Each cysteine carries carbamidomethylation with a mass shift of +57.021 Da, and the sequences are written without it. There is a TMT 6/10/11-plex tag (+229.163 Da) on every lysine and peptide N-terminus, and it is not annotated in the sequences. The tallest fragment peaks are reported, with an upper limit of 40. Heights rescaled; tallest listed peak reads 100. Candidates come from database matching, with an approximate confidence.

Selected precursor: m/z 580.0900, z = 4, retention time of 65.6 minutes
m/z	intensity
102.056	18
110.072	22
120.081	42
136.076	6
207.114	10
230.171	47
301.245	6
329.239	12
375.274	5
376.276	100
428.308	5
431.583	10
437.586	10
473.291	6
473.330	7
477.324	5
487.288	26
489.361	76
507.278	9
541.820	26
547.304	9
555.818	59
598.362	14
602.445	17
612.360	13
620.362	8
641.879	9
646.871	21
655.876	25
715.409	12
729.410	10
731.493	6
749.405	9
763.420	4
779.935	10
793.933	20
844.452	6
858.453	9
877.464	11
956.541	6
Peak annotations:
y1 +K	376.276
y2 +L	489.361
y3 +L	602.445
y4 +E	731.493
b1 +V	329.239
b2 +V	428.308
b6^2	487.288
b7^2 +H	555.818
b8^2 +I	612.360
b9^2 +S	655.876
b9^3	437.586
b10^2 +F	729.410
b11^2 +E	793.933
b12^2 +E	858.453
b6-NH3	956.541
b7-NH3^2	547.304
b9-H2O^2	646.871
a1	301.245
immonium E	102.056
immonium H	110.072
immonium F	120.081
immonium Y	136.076
cleaved tag	230.171
Best hit: VVYRPEHISFEELLK
Estimated probability: 99%
Chemical formula: C103[13C]8H175N23[15N]2O28 | Cleavages seen: 11 of 14 | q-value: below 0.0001 | Taxon: Mus musculus | Order not fixed by the main ion series: Y3-E6

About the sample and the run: Species: Mus musculus. Protease used: trypsin. Mass spectrometer: Q Exactive HF.